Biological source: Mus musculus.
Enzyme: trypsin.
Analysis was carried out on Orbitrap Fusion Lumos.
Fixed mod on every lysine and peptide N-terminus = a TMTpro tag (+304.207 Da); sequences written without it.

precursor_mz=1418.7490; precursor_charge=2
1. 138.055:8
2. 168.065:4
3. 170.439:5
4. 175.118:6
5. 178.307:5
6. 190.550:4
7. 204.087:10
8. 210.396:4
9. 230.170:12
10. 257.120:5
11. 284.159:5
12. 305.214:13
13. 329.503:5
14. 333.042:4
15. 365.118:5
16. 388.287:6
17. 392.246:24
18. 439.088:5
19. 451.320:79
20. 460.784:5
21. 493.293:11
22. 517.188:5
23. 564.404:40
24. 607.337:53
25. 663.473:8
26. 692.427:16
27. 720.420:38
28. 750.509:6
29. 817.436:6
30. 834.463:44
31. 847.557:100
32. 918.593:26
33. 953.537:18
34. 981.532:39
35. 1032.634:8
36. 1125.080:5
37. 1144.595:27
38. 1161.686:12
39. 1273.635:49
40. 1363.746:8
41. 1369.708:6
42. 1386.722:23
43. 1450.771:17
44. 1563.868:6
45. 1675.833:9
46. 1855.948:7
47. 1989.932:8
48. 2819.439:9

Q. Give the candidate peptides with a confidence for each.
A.
* STNINFYEISSDENAPSVIK (prob. 99%)

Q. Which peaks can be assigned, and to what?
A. 284.159 is int. PSV, 305.214 is intact tag, 392.246 is b1, 451.320 is y1, 493.293 is b2, 564.404 is y2, 607.337 is b3, 663.473 is y3, 692.427 is a4, 720.420 is b4, 750.509 is y4, 817.436 is b5-NH3, 834.463 is b5, 847.557 is y5, 918.593 is y6, 953.537 is a6, 981.532 is b6, 1032.634 is y7, 1144.595 is b7, 1161.686 is y8, 1273.635 is b8, 1363.746 is y10, 1386.722 is b9, 1450.771 is y11, 1563.868 is y12, 1855.948 is y14, 1989.932 is b15